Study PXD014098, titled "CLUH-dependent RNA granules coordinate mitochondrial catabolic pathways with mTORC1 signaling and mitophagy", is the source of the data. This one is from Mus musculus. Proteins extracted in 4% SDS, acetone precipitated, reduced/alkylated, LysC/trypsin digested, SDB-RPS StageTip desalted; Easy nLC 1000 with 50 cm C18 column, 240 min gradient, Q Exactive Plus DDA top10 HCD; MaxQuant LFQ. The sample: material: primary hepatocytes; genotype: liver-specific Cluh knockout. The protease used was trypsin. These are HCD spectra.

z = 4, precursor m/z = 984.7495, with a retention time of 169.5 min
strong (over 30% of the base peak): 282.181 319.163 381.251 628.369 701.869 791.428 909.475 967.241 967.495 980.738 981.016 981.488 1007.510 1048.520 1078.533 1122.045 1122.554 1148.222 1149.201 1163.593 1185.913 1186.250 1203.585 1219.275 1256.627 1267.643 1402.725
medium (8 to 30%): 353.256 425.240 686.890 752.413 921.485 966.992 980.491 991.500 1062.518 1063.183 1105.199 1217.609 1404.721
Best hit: APLVLEQGLRGTHMENAYDFYKPNLASEYPLVDGK (confidence 99%)
PTMs: none
Monoisotopic mass: 3934.9564 Da
Bond coverage: 19 of 34
Protein: Hydroxymethylglutaryl-CoA synthase, mitochondrial (Hmgcs2, P54869)
Organism: Mus musculus
Stretches of unproven order: G8-H13, E15-A17, Y18-D19, P23-L25, S27-E28, P30-V32, D33-K35
Peak labels:
282.18	b3
319.16	y3
353.26	a4
381.25	b4
425.24	internal PLVD
628.37	y6
686.89	b13^2+
701.87	y13^2+
752.41	b14^2+
791.43	y7
909.48	b17^2+
966.99	y34^4+
967.24	y34^4+ isotope
967.50	y34^4+ 2nd isotope
980.49	precursor-17^4+
980.74	precursor-17^4+ isotope
1007.51	y9
1048.52	b19^2+
1062.52	y28^3+
1078.53	y10
1105.20	y29^3+
1122.05	b20^2+
1122.55	b20^2+ isotope
1148.22	y30^3+
1185.91	y31^3+
1186.25	y31^3+ isotope
1203.59	b21^2+
1256.63	y33^3+
1267.64	b22^2+
1402.73	y13